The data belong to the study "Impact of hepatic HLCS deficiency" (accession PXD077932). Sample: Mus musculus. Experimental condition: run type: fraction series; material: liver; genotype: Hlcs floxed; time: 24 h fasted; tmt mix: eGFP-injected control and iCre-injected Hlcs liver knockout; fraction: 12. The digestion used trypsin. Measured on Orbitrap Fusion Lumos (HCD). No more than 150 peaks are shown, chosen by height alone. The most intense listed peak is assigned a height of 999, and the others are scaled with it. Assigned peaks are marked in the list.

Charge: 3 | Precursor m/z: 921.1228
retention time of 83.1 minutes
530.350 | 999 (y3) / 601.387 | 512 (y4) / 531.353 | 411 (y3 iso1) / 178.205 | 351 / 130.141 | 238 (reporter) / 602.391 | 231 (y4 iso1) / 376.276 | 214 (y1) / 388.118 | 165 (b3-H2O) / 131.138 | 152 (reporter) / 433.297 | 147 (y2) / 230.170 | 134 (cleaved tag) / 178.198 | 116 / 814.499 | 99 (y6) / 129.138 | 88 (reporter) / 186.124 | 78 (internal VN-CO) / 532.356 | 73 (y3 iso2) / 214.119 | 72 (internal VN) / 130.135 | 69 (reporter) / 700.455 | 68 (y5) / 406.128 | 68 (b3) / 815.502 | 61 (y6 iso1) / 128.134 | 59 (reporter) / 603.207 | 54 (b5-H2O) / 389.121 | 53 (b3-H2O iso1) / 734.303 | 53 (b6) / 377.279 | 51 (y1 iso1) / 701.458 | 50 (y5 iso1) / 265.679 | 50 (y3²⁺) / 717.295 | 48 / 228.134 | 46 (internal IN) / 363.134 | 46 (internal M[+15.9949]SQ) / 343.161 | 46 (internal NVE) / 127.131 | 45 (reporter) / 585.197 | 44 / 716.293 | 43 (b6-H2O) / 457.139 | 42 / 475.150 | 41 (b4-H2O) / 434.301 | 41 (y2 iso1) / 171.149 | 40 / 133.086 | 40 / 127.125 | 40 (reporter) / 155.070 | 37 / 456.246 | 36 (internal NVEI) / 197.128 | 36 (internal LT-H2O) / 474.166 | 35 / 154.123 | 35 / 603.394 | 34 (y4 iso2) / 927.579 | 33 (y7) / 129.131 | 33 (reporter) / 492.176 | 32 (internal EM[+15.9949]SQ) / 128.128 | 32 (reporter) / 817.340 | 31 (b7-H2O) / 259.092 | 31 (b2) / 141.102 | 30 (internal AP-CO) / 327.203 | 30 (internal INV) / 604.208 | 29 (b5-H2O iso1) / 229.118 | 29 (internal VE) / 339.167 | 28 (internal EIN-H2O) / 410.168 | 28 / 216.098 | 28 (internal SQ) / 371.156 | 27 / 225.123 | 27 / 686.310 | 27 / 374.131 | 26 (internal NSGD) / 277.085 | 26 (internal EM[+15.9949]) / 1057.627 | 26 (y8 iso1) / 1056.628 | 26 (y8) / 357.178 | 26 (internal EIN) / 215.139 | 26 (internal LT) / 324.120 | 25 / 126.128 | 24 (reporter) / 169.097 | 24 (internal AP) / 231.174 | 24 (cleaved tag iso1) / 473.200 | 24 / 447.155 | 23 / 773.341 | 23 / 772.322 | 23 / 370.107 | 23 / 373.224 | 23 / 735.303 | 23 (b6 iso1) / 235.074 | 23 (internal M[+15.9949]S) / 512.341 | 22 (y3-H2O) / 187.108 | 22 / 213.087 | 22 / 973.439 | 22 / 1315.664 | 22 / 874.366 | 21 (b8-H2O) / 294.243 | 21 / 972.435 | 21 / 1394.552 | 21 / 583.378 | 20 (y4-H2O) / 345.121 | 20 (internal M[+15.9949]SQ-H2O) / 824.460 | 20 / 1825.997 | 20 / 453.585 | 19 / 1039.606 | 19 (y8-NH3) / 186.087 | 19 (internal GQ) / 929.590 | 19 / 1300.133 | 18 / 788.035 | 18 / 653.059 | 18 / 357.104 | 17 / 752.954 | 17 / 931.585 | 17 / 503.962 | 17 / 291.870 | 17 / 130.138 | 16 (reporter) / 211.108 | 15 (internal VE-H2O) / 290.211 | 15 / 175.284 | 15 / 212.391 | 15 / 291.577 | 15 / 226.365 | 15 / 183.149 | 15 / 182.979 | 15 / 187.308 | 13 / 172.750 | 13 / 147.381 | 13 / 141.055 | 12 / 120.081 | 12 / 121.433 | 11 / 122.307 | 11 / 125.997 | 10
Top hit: EEM[+15.9949]SQLTGQNSGDVNVEINVAPGK[+229.1629] - 0.90
Molecular formula: C111[13C]4H190N31[15N]O44S
Monoisotopic mass: 2760.3439 Da
Source protein: Keratin, type I cytoskeletal 9 (KRT9, P35527)
Position in protein: 294-317
Observed mass: 2760.347 Da
Order taken from the database: S4-L6, T7-V16